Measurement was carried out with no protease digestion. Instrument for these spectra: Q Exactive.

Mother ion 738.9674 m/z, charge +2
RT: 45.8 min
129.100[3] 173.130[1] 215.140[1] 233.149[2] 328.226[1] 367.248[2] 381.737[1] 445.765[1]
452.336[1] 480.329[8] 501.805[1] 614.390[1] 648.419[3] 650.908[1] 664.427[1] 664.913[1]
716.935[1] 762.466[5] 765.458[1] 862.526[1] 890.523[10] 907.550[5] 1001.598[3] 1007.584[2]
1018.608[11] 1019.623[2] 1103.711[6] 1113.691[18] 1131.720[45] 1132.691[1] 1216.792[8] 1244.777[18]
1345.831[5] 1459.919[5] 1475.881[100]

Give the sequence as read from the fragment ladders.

Neutral mass 1475.920 Da (precursor m/z 738.9674, 2+).

b ladder, starting at 1.007 for a proton, read from the N-terminus:
b(n) 367.248: +366.241 = a gap (residues unknown)
b(n) 480.329: +113.081 = L/I
b(n) 648.419: +168.090 = possibly A + P (order not shown)
b(n) 762.466: +114.047 = N
b(n) 890.523: +128.057 = Q
b(n) 1018.608: +128.085 = K
b(n) 1244.777: +226.169 = possibly L/I + L/I
b(n) 1345.831: +101.054 = T
Mass difference, last b ion to MH+ minus H2O: 113.09 = L/I

Sequence with mass gaps: (366.241 Da)L(168.090 Da)NQK(226.169 Da)TL. L stands for leucine or isoleucine, which have the same mass.

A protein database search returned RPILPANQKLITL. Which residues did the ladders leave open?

RPI weighs 366.238, for the gap of 366.241.
PA weighs 168.090, for the gap of 168.090.
LI weighs 226.168, for the gap of 226.169.
Total: 1475.919 Da calculated, 1475.920 Da from the precursor.

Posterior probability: 0.99
What each peak is: {"y(2)-H2O": 215.140, "y(2)": 233.149, "y(3)-H2O": 328.226, "b(3)": 367.248, "b(7)^2": 381.737, "b(8)^2": 445.765, "a(4)": 452.336, "b(4)": 480.329, "b(11)-NH3^2": 614.390, "b(6)": 648.419, "b(12)-H2O^2": 664.427, "b(12)-NH3^2": 664.913, "b(7)": 762.466, "a(8)": 862.526, "b(8)": 890.523, "b(9)-NH3": 1001.598, "b(9)": 1018.608, "a(10)": 1103.711, "b(10)-H2O": 1113.691, "b(10)": 1131.720, "a(11)": 1216.792, "b(11)": 1244.777, "b(12)": 1345.831}